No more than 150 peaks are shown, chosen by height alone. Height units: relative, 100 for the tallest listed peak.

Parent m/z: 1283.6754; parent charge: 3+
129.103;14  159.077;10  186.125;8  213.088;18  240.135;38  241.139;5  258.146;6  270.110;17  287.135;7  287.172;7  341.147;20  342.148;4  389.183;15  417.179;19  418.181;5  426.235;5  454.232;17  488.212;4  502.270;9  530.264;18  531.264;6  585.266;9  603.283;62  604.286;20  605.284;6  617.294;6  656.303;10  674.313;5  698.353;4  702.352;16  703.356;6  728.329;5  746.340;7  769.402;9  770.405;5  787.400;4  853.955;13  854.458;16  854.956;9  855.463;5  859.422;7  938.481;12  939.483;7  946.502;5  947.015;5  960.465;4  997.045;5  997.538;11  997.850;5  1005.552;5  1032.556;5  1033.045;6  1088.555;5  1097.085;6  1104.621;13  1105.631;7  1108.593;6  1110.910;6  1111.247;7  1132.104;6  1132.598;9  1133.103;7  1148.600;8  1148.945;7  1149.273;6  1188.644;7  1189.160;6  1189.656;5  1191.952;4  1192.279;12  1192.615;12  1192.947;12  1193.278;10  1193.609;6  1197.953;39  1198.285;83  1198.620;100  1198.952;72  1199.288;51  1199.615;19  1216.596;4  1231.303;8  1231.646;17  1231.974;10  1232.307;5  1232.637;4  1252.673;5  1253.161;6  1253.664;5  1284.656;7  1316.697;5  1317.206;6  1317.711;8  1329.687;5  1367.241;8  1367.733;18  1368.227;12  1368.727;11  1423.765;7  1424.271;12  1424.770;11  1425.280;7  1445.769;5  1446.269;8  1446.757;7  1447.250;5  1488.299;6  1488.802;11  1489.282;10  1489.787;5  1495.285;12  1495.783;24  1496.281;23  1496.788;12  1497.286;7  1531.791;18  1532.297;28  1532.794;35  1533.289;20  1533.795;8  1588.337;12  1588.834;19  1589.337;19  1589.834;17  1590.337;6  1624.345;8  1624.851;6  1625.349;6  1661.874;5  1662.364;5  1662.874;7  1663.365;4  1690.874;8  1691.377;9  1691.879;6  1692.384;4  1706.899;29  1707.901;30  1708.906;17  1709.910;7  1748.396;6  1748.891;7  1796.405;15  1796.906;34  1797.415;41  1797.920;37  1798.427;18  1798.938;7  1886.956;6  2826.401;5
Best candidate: ASVPDGFLSELTQQLAQATGKPPQYIAVHVVPDQLM (99%)
Elemental formula: C173H274N44O53S | Monoisotopic mass: 3847.9819 Da | Mass error: +5.8 ppm | Protein match: Macrophage migration inhibitory factor (MIF, P14174) | Residues: 13-48 | Taxon: Homo sapiens | Residues the ladder does not order: A1-S2, P4-G6, A16-Q17, G20-K21, P22-I26, A27-V28, H29-V30, P32-M36
Fragment matches:
603.283: y5
702.352: y6
938.481: y8
1108.593: y10
1706.899: y15
853.955: y15++
946.502: y17++
997.045: y18++
1032.556: y19++
1132.104: y21++
1188.644: y22++
1252.673: y23++
1316.697: y24++
1367.241: y25++
1423.765: y26++
1488.299: y27++
1531.791: y28++
1588.337: y29++
1661.874: y30++
1796.405: y33++
1197.953: y33+++
159.077: b2
258.146: b3
674.313: b7
787.400: b8
488.212: y4-H2O
585.266: y5-H2O
1367.733: y12-NH3
240.135: b3-H2O
656.303: b7-H2O
769.402: b8-H2O
186.125: internal-GK
213.088: internal-PD
270.110: internal-PDG
287.172: internal-TGK
341.147: internal-PDQ
389.183: internal-PQY
417.179: internal-PDGF
454.232: internal-PDQL
502.270: internal-PQYI
530.264: internal-PDGFL
617.294: internal-PDGFLS
241.139: b3-H2O 13C
342.148: internal-PDQ 13C
418.181: internal-PDGF 13C
531.264: internal-PDGFL 13C
604.286: y5 13C
605.284: y5 13C2
703.356: y6 13C
770.405: b8-H2O 13C
854.458: y15++ 13C
854.956: y15++ 13C2
855.463: y15++ 13C3
939.483: y8 13C
1132.598: y21++ 13C
1133.103: y21++ 13C2
1198.285: y33+++ 13C
1198.620: y33+++ 13C2
1198.952: y33+++ 13C3
1317.206: y24++ 13C
1317.711: y24++ 13C2
1368.727: y12-NH3 13C
1424.271: y26++ 13C
1424.770: y26++ 13C2
1425.280: y26++ 13C3
1488.802: y27++ 13C
1532.297: y28++ 13C
1532.794: y28++ 13C2
1533.289: y28++ 13C3
1588.834: y29++ 13C
1589.337: y29++ 13C2
1589.834: y29++ 13C3
1662.364: y30++ 13C
1662.874: y30++ 13C2
1663.365: y30++ 13C3
1707.901: y15 13C
1708.906: y15 13C2
1709.910: y15 13C3
1796.906: y33++ 13C
1797.415: y33++ 13C2
1797.920: y33++ 13C3

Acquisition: The sample was prepared from Homo sapiens. The sample: material: cell line; clinical group: cervical cancer; strain: ME180C13. Fragmentation = HCD.